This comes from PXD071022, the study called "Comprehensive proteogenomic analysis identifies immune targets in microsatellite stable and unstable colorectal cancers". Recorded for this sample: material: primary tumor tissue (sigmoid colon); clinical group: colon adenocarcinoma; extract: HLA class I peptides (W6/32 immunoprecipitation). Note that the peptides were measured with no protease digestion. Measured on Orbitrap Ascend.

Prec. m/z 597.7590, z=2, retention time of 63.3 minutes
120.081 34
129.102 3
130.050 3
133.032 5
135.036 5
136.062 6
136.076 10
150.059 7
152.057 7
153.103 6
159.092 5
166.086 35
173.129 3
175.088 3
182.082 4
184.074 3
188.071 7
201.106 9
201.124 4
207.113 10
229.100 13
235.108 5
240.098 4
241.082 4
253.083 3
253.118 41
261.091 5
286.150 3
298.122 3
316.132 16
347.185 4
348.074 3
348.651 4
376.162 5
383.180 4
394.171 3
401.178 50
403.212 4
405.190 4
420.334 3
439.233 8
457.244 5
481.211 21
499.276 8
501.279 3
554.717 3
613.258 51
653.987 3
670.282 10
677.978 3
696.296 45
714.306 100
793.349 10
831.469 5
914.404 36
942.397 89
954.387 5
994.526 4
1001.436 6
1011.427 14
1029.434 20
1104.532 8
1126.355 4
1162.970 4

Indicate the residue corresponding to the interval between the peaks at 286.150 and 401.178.
A gap of 115.028 fits aspartate (D), residue mass 115.027.

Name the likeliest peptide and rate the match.
REDPDTPMSF
Assignment confidence: 0.99

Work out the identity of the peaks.
120.081: immonium F; 166.086: y1; 201.106: PM-CO internal; 229.100: PM internal; 235.108: y2-H2O; 253.118: y2; 286.150: b2; 298.122: PMS-H2O internal; 316.132: PMS internal; 348.651: b6-H2O^2; 401.178: b3; 481.211: y4; 613.258: b5; 696.296: b6-H2O; 714.306: b6; 793.349: b7-H2O; 914.404: a8; 942.397: b8; 1001.436: a9; 1011.427: b9-H2O; 1029.434: b9